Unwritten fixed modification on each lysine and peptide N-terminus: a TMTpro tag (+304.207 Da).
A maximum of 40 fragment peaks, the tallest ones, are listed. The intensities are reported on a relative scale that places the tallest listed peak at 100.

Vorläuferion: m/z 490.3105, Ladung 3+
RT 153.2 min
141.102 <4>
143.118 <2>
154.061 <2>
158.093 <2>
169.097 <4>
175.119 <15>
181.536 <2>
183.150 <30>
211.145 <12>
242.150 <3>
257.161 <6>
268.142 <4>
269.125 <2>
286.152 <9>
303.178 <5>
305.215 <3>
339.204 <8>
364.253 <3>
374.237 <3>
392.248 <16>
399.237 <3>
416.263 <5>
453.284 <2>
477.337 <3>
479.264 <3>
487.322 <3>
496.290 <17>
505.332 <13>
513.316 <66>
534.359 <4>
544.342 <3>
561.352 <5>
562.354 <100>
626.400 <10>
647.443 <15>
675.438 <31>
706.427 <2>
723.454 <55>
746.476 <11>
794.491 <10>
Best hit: SLGIAPLPLQR
Assignment confidence: very strong, 99%
Modifications: only the fixed ones
Monoisotopic mass: 1467.9098 Da
Mass error: -0.1 ppm
Bond coverage: 10 of 10
Protein match: Microtubule-associated protein 1S (Map1s, Q8C052)
Location: 357-367
Organism: Mus musculus
Peak labels: int. AP-CO = 141.102, y1-NH3 = 158.093, int. AP = 169.097, y1 = 175.119, int. PL-CO = 183.150, int. PL = 211.145, int. LQ = 242.150, y4²⁺ = 257.161, y2-NH3 = 286.152, y2 = 303.178, whole tag = 305.215, int. PLQ = 339.204, a1 = 364.253, b1 = 392.248, y3-NH3 = 399.237, y3 = 416.263, a2 = 477.337, b2-H2O = 487.322, y4-NH3 = 496.290, b2 = 505.332, y4 = 513.316, a3 = 534.359, b3-H2O = 544.342, b3 = 562.354, y5 = 626.400, a4 = 647.443, b4 = 675.438, y6-NH3 = 706.427, y6 = 723.454, b5 = 746.476, y7 = 794.491

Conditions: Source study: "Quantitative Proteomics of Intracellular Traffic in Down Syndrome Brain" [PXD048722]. Source organism: Mus musculus. Experimental condition: strain: Ts65Dn x B6C3F1 offspring; material: cerebral cortex synaptic fraction; extract: Triton-insoluble synaptic fraction. Enzyme: trypsin. The measurements were made on Orbitrap Fusion.